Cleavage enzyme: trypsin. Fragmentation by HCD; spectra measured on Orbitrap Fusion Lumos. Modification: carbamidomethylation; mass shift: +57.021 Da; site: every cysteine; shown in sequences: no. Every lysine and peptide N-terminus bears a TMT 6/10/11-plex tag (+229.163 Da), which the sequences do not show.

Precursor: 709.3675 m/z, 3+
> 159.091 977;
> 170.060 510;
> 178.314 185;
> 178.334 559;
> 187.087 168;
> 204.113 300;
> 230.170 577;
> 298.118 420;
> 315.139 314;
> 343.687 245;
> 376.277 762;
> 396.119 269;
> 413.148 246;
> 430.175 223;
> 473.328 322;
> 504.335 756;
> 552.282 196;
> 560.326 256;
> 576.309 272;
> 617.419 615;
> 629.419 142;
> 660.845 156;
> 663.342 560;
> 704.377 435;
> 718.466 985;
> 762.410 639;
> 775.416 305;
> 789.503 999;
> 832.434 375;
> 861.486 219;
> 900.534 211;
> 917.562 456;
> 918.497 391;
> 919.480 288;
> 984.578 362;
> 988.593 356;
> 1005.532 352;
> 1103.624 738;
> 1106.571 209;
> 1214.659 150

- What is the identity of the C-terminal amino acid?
  R (arginine).

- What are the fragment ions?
  y6 576.309, y7 +S 663.342, y8 +V 762.410, y9 +V 861.486, y10 +G 918.497, y11 +S 1005.532, y12 +T 1106.571, b4 560.326, b6 +SG 704.377, b7 +A 775.416, b8 +G 832.434, b9 +S 919.480, whole tag 230.170

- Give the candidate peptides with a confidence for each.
  SAATSGAGSTTSGVVSGSLGSR
Match confidence: 99%
Lower-ranked matches: -

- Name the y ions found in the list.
  y6, y7, y8, y9, y10, y11 and y12.

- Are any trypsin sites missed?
  Count: 0.

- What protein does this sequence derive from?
  E3 ubiquitin-protein ligase HUWE1 (HUWE1, Q7Z6Z7), residues 1844 to 1865.